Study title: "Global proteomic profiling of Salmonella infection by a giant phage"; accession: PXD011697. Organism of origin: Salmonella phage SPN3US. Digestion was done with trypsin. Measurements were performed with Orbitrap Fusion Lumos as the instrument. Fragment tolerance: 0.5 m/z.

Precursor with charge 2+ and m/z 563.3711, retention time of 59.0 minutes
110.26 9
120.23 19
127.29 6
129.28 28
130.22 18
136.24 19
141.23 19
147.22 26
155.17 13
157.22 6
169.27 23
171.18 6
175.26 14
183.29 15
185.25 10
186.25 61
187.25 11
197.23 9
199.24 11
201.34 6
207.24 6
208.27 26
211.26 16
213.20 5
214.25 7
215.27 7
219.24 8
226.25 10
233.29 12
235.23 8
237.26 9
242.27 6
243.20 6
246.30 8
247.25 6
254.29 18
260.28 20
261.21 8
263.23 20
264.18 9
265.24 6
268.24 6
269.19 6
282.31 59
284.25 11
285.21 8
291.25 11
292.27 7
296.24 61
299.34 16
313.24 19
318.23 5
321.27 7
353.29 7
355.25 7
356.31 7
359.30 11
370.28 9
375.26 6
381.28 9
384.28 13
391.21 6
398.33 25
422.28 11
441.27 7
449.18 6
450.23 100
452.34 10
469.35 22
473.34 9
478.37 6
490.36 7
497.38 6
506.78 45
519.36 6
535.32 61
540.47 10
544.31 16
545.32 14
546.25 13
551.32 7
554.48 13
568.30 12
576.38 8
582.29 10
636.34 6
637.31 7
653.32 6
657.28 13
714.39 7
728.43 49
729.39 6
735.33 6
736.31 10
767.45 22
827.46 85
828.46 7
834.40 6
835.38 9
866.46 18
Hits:
1. LK(cam)VAIANVLK 0.80
2. (cam)-LKVAIANVLK 0.10
Measured neutral mass: 1124.728 Da
Labelled peaks for the leading candidate:
ion	m/z
y_1	147.22
y_2	260.28
y_3	359.30
y_4	473.34
y_5	544.31
y_6	657.28
y_7	728.43
y_8	827.46
y_9++	506.78
b_2	299.34
b_3	398.33
b_4	469.35
b_5	582.29
b_6	653.32
b_7	767.45
b_8	866.46
y_2-H2O	242.27
y_2-NH3	243.20
b_2-NH3	282.31
b_3-NH3	381.28
b_4-NH3	452.34
a_3	370.28
a_4	441.27
y_7 13C	729.39
y_8 13C	828.46